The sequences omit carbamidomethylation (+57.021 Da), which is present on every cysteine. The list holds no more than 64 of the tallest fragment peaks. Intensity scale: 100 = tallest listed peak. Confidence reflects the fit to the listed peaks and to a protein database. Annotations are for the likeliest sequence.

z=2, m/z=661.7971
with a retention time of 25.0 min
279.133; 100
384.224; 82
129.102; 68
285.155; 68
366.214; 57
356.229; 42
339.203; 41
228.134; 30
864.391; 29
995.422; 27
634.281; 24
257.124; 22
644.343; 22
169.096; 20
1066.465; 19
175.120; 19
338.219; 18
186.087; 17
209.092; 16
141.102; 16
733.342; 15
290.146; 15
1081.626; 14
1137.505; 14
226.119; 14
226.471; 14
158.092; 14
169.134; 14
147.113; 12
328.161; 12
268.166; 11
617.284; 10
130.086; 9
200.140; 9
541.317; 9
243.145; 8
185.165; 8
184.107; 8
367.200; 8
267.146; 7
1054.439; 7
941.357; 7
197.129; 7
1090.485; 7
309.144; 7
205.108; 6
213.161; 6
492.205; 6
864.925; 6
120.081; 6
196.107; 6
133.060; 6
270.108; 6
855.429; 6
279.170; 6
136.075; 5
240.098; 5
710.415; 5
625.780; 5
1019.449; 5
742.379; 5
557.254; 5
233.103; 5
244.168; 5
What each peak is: y1 (175.120), y2 (290.146), y4 (492.205), y6 (634.281), y7 (733.342), y8 (864.391), y9 (995.422), y10 (1066.465), y11 (1137.505), b2 (186.087), b3 (257.124), b4 (328.161), b3-NH3 (240.098), a2 (158.092)
Top hit: NAAAMMVAASDDR (very high, 99%)
Molecular formula: C51H87N17O20S2
Monoisotopic mass: 1321.5755 Da
Precursor mass error: +3.2 ppm
Bonds covered: 9 of 12
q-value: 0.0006
Observed mass: 1321.580 Da
Order taken from the database: N1-A2, S10-D11

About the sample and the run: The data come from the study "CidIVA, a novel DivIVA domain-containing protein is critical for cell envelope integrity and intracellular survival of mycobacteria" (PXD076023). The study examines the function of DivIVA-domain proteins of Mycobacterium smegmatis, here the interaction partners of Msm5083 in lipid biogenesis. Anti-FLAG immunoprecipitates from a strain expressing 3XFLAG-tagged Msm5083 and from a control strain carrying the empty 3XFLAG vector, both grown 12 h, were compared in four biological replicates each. Experimental condition: organism: Mycobacterium smegmatis; material: cell lysate immunoprecipitate; treatment: anti-FLAG pull-down; time: 12 h growth. The protease here was trypsin. The instrument was orbitrap, and the fragmentation method was HCD.